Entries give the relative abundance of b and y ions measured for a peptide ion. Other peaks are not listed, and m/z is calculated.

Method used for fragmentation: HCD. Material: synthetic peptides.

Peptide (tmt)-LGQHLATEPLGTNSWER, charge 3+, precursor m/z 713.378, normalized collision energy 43
175.119	14	y1
304.162	2	y2
333.200	54	b4(2+)
343.254	6	b1
389.742	13	b5(2+)
400.276	15	b2
425.261	7	b6(2+)
490.241	3	y3
528.334	100	b3
577.273	3	y4
665.393	31	b4
691.316	3	y5
778.477	4	b5
792.363	2	y6
849.385	12	y7
962.469	6	y8
1059.522	18	y9
1188.564	2	y10
1289.612	3	y11
1360.649	3	y12

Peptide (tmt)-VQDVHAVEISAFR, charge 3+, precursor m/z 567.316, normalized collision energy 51
175.119	22	y1
322.187	3	y2
329.239	27	b1
393.224	3	y3
404.729	6	b5(2+)
440.248	1	b6(2+)
457.297	18	b2
480.257	3	y4
572.324	100	b3
593.341	5	y5
671.393	15	b4
722.383	2	y6
821.452	2	y7
892.489	2	y8

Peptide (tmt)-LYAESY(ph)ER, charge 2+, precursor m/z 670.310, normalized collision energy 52
175.119	100	y1
304.162	14	y2
343.254	76	b1
506.318	50	b2
547.191	4	y3
577.355	26	b3
634.223	10	y4
706.397	16	b4
793.429	3	b5
834.303	3	y6

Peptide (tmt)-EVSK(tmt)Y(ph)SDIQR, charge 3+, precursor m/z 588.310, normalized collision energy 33
175.119	71	y1
303.178	16	y2
359.213	18	b1
416.262	100	y3
451.789	12	b4(2+)
458.281	11	b2
531.289	1	y4
545.313	2	b3
573.304	9	b5(2+)
609.808	2	y7(2+)
616.820	3	b6(2+)
618.321	1	y5
653.324	6	y8(2+)
674.333	75	b7(2+)
702.858	6	y9(2+)
730.876	13	b8(2+)
794.905	22	b9(2+)

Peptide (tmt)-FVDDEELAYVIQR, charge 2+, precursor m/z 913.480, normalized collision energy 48
175.119	68	y1
303.178	17	y2
377.239	63	b1
416.262	13	y3
476.307	24	b2
515.330	8	y4
591.334	38	b3
678.393	6	y5
706.361	61	b4
835.404	55	b5
862.515	10	y7
964.446	100	b6
991.557	4	y8
1077.530	15	b7
1120.600	9	y9
1148.567	14	b8
1235.627	7	y10
1350.654	5	y11

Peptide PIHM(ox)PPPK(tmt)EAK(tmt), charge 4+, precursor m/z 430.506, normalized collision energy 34
248.123	17	b4(2+)
296.649	10	b5(2+)
344.227	2	y5(3+)
345.176	7	b6(2+)
348.203	20	b3
376.276	23	y1
376.578	10	y6(3+)
381.890	4	b8(3+)
408.929	5	y7(3+)
447.313	17	y2
467.310	30	y4(2+)
495.238	26	b4
515.837	100	y5(2+)
564.363	31	y6(2+)
576.355	16	y3
592.291	9	b5
612.889	27	y7(2+)